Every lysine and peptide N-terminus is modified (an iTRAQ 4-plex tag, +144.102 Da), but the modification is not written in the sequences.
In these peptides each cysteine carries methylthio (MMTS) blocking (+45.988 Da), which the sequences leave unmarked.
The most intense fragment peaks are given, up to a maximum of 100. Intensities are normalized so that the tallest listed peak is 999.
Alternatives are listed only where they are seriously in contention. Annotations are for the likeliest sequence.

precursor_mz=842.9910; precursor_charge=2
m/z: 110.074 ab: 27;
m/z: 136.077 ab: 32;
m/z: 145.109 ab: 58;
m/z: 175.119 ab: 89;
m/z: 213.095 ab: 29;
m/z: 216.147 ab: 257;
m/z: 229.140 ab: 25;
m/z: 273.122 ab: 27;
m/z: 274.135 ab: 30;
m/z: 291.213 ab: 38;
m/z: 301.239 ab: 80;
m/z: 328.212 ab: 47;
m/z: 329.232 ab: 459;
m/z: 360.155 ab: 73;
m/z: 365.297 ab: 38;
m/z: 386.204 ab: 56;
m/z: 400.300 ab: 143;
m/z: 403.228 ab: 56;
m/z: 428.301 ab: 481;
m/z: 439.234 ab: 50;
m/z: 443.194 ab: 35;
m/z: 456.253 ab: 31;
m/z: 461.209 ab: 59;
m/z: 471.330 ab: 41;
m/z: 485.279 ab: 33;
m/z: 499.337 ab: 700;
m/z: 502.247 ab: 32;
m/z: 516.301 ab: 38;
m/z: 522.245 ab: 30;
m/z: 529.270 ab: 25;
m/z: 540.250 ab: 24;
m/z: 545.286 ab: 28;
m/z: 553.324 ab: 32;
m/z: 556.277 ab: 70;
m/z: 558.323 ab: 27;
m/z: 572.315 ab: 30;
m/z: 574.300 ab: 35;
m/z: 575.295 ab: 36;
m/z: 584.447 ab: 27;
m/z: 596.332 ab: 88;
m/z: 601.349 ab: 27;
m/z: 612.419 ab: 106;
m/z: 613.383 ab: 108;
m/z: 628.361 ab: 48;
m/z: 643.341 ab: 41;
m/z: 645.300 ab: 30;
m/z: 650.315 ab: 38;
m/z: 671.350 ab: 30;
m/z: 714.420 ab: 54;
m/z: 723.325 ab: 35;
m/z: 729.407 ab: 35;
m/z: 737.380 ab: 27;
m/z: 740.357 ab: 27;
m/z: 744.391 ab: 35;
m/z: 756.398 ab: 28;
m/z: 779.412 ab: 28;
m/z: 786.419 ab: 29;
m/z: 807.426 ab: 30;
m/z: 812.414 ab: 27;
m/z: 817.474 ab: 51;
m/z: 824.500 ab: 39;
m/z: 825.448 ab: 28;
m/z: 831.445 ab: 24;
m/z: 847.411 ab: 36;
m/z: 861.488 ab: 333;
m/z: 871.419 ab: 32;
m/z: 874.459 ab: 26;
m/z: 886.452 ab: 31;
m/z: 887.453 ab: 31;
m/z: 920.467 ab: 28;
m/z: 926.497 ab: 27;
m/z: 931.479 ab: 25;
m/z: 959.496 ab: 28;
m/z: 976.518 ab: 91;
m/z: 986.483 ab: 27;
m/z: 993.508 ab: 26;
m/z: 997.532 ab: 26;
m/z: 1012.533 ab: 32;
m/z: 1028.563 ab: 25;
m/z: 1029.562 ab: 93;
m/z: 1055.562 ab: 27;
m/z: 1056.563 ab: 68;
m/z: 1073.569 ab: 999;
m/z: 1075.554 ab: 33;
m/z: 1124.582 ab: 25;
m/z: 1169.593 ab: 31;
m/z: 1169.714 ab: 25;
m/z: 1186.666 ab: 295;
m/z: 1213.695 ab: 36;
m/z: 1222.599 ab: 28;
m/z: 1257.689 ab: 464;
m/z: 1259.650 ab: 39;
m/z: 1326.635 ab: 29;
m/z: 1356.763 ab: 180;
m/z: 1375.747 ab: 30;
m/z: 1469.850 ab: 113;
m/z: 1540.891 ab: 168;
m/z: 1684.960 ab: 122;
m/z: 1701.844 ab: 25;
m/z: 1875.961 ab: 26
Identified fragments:
whole tag: 145.11
y1: 175.12
b1: 216.15
y2-NH3: 273.12
a2: 301.24
b2: 329.23
internal PDF: 360.16
y3-NH3: 386.20
a3: 400.30
y3: 403.23
b3: 428.30
b4: 499.34
y5-NH3: 596.33
b5: 612.42
y6: 714.42
b7: 824.50
y7: 861.49
y8-NH3: 959.50
y8: 976.52
y9-H2O: 1055.56
y9: 1073.57
y10: 1186.67
y11: 1257.69
y12: 1356.76
y13: 1469.85
Candidate peptides:
#1 ALVALPDFTPIIDR (0.99)
Error: -0.4 ppm | Intensity explained: 65% | Backbone bonds with an ion: 10 of 13 | Stretches of unproven order: T9-I11, I12-D13

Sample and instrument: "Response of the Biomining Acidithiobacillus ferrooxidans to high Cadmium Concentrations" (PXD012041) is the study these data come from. The sample under study is from Acidithiobacillus ferrooxidans ATCC 53993. Sample conditions: strain: ATCC 53993; material: cells; itraq mix: control (114), adapted to 100 mM CdSO4 (115), 60 min shock in 75 mM CdSO4 (116). Protease for the digest: trypsin. Data acquired on TripleTOF 5600.